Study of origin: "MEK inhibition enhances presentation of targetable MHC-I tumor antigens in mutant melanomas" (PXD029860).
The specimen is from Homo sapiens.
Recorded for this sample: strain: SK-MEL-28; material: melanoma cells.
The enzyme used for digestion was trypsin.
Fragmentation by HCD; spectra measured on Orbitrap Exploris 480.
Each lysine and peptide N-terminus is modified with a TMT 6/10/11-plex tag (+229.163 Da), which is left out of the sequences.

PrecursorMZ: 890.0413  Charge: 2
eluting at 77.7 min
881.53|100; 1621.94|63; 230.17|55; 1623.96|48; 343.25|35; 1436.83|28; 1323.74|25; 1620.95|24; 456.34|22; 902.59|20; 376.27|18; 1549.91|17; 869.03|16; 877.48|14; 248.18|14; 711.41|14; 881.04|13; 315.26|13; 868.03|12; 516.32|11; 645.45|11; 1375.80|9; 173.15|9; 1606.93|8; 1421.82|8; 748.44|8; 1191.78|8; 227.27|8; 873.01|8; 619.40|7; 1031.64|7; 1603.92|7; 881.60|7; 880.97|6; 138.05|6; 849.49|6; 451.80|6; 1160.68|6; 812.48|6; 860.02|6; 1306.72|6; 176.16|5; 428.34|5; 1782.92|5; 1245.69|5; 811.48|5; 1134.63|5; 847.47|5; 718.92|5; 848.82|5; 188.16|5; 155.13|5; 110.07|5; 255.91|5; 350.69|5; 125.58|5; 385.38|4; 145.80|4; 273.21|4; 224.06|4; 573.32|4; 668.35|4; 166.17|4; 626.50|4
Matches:
1. LIYEETRGVLK, 0.99
Modified residues: only the fixed ones; Bonds covered: 7 of 10; From protein: Histone H4 (H4C1, P62805); Protein positions: 50-60; Measured neutral mass: 1778.068 Da
Identified fragments:
tag ion 230.17
a1 315.26
b1 343.25
y1 376.27
a2 428.34
y6++ 451.80
b2 456.34
y7++ 516.32
b3 619.40
y4 645.45
y10++ 718.92
b4 748.44
a5 849.49
b5 877.48
precursor-H2O++ 881.04
precursor-NH3++ 881.53
y6 902.59
y7 1031.64
b7 1134.63
y8 1160.68
y9-NH3 1306.72
y9 1323.74
y10 1436.83